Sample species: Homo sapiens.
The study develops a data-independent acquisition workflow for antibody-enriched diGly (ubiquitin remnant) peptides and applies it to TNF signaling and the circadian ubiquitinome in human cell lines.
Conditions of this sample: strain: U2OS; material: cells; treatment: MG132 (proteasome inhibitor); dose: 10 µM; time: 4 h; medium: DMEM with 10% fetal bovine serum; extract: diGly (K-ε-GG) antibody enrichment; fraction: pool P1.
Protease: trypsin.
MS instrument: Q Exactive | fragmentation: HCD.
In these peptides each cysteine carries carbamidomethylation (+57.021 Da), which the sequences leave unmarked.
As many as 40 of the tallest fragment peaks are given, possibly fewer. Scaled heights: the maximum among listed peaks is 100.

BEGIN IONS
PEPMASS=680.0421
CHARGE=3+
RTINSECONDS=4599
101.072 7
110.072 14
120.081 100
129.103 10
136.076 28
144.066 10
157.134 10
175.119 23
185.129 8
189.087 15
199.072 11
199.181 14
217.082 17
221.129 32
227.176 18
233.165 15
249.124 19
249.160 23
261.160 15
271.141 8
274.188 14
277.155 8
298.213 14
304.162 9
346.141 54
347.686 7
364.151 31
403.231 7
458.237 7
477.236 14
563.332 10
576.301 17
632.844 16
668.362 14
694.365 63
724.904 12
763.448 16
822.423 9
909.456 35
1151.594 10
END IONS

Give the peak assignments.
y_1 +R = 175.119, y_2 +E = 304.162, y_3 +V = 403.231, y_6 +PGH = 694.365, y_6++ = 347.686, y_7 +Q = 822.423, y_8 +S = 909.456, y_9 +K[+114.0429] = 1151.594, y_9++ = 576.301, y_10++ +I = 632.844, y_11++ +A = 668.362, y_12++ +L = 724.904, b_2 +DT = 217.082, b_3 +F = 364.151, b_4 +L = 477.236, b_2-H2O = 199.072, b_3-H2O = 346.141, a_2 = 189.087, internal-LA-CO = 157.134, internal-LA = 185.129, internal-LL-CO = 199.181, internal-TF-CO = 221.129, internal-LL = 227.176, internal-FL-CO = 233.165, internal-TF = 249.124, internal-FL = 261.160, internal-LLA = 298.213, internal-K[+114.0429]SQ = 458.237, immonium Q = 101.072, immonium H = 110.072, immonium F = 120.081

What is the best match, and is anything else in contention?
DTFLLLAIK[+114.0429]SQPGHVER (99%)

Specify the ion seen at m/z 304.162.
Ion y_2 is the peak at m/z 304.162: the last 2 residues (ER), charge 1+.

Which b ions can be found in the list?
b2, b3 and b4.

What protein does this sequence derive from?
N-acetyllactosaminide beta-1,3-N-acetylglucosaminyltransferase 4 (B3GNT4, Q9C0J1), residues 117 to 133.